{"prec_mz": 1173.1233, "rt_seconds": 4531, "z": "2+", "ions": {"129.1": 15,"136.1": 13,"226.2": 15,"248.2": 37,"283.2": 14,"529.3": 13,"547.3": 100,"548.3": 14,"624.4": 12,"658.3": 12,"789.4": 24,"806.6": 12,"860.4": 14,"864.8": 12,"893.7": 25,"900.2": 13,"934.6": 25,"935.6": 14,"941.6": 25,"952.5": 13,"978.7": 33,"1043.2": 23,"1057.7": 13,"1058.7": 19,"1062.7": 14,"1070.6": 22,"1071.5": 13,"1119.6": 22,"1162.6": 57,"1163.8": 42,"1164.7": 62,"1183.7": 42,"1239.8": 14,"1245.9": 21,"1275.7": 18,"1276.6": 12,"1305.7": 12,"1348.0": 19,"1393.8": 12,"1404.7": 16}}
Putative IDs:
* IFEGLGPKVELPLYNQPSDTK (99%)
Calculated monoisotopic mass: 2344.2315 Da
Backbone bonds with an ion: 10 of 20
From protein: Nuclear receptor corepressor 1 (Ncor1, Q60974)
Residues: 253-273
Organism: Mus musculus
Peak labels: y1-H2O 129.1 | imm. Y 136.1 | y2 248.2 | y5-H2O 529.3 | y5 547.3 | y5 13C 548.3 | y6-NH3 658.3 | y7 789.4 | y16²⁺ 893.7 | b16²⁺ 900.2 | b9 941.6 | y8 952.5 | y18²⁺ 978.7 | y19²⁺ 1043.2 | b10 1070.6 | b10 13C 1071.5 | y10 1162.6 | b11 1183.7 | y11 1275.7 | y11 13C 1276.6 | b13 1393.8 | y12 1404.7

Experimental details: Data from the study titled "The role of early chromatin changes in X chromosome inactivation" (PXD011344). The sample was taken from Mus musculus. Recorded for this sample: strain: TX1072 female embryonic stem cell line or derived clone; material: embryonic stem cell nuclear extract; extract: anti-FLAG immunoprecipitation, on-bead digest. Peptides were generated by digestion with trypsin. The instrument in this experiment was Orbitrap Fusion; ions were fragmented by HCD. MS2 resolution: low (0.5 m/z tolerance).